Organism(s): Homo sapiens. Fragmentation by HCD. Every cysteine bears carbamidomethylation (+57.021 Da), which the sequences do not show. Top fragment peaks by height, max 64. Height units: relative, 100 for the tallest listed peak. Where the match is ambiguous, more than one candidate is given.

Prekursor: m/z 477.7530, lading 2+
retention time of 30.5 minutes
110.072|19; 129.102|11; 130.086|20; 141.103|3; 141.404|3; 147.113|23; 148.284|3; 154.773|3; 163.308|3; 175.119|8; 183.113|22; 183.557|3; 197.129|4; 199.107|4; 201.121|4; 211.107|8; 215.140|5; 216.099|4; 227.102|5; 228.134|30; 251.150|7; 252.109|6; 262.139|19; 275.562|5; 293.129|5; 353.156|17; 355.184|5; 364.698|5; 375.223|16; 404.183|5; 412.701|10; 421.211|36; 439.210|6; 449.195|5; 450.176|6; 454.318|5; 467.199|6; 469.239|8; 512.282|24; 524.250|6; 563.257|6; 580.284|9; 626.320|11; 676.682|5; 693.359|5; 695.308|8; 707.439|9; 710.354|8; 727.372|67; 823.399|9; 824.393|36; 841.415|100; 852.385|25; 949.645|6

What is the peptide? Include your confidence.
INTNHLDK - 0.99

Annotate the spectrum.
imm(H) 110.072 | y1-H2O+ 129.102 | y1-NH3+ 130.086 | y1+ 147.113 | b2-NH3+ 211.107 | int. NT 216.099 | b2+ 228.134 | int. HL 251.150 | int. NH 252.109 | y2+ 262.139 | int. TNH 353.156 | y6-H2O++ 355.184 | y3+ 375.223 | y7-NH3++ 412.701 | y7++ 421.211 | int. NTNH 467.199 | prec-NH3++ 469.239 | y4+ 512.282 | b5-NH3+ 563.257 | b5+ 580.284 | y5+ 626.320 | y6+ 727.372 | y7-H2O+ 823.399 | y7-NH3+ 824.393 | y7+ 841.415

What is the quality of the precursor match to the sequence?
Theoretical m/z 477.7538; mass error -1.7 ppm.

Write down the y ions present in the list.
y1, y2, y3, y4, y5, y6 and y7.

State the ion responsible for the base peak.
The ion y7+ accounts for m/z 841.415: the last 7 residues (NTNHLDK), charge 1+.

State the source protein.
Isopentenyl-diphosphate Delta-isomerase 1 (IDI1, Q13907), residues 4 to 11.